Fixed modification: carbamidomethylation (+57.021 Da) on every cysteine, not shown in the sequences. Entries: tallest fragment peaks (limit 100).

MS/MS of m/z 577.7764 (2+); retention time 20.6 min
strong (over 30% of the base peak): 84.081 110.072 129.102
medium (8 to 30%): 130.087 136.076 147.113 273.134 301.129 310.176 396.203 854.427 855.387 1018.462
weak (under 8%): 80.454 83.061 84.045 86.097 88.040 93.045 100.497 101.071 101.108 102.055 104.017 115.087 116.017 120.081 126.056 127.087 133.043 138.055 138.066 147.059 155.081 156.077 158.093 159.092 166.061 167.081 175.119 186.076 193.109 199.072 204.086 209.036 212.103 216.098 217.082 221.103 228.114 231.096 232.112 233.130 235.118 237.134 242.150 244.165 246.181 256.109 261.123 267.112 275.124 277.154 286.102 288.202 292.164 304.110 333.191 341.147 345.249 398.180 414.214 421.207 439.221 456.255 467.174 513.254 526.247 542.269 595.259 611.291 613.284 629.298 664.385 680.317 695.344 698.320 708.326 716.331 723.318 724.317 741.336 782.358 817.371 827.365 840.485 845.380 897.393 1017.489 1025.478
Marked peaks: 147.113 y1 | 310.176 y2 | 439.221 y3 | 526.247 y4 | 613.284 y5 | 741.336 y6 | 854.427 y7 | 1017.489 y8 | 301.129 b2 | 414.214 b3 | 542.269 b4 | 629.298 b5 | 716.331 b6 | 845.380 b7 | 129.102 y1-H2O | 130.087 y1-NH3 | 292.164 y2-H2O | 421.207 y3-H2O | 723.318 y6-H2O | 724.317 y6-NH3 | 396.203 b3-H2O | 611.291 b5-H2O | 698.320 b6-H2O | 827.365 b7-H2O | 273.134 a2 | 199.072 SE-H2O internal | 216.098 QS internal | 217.082 SE internal | 242.150 LQ internal | 277.154 YL internal | 467.174 SSEY internal | 84.045 immonium E-H2O | 84.081 immonium K-NH3 | 86.097 immonium L/I | 101.071 immonium Q | 101.108 immonium K | 102.055 immonium E | 110.072 immonium H | 136.076 immonium Y
First choice: HYLQSSEYK, 0.99
Modifications: none
Formula: C52H75N13O17
Error: -1.9 ppm
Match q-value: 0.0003
Protein: Glutathione S-transferase (M513_02936, A0A085MG12)
Position in protein: 169-177
Protein's organism: Trichuris suis
Measured neutral mass: 1153.538 Da
Order not shown by the fragments: none

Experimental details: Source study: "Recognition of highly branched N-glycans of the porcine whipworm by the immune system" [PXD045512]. The biological source of the sample is Trichuris suis. The digestion used trypsin. Mass spectrometer: Q Exactive.